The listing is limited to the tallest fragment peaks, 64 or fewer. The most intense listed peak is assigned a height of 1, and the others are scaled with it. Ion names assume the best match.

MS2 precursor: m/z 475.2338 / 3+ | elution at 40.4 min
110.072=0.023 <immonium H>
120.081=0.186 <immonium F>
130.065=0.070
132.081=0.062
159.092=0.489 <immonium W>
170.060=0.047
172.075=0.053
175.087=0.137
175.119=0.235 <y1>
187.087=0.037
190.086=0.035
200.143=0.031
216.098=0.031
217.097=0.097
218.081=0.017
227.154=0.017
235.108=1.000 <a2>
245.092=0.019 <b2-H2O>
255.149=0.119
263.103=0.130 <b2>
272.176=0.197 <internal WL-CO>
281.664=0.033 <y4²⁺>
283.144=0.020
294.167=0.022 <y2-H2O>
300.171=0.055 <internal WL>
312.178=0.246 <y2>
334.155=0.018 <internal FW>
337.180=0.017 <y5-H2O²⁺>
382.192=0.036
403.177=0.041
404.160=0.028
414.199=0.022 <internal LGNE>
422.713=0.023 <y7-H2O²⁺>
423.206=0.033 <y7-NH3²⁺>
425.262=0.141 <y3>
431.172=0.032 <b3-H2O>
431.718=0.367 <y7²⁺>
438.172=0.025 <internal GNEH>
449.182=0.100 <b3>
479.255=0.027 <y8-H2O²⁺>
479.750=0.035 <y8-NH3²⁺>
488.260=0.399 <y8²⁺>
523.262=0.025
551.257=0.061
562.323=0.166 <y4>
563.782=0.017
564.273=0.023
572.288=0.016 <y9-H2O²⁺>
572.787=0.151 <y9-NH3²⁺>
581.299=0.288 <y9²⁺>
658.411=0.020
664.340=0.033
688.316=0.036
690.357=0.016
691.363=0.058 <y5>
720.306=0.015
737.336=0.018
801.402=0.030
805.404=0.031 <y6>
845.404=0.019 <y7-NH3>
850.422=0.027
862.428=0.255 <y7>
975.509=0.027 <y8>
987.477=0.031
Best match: DFWLGNEHIHR
Confidence: 99%
Formula: C65H90N20O17
Calculated mass: 1422.6793 Da
Precursor error: +0.2 ppm
Share of listed intensity explained: 80%
Protein match: Angiopoietin-related protein 7 (ANGPTL7, O43827)
Organism: Homo sapiens
Observed mass: 1422.680 Da

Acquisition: The sample was prepared from Homo sapiens. Fragmentation method: HCD.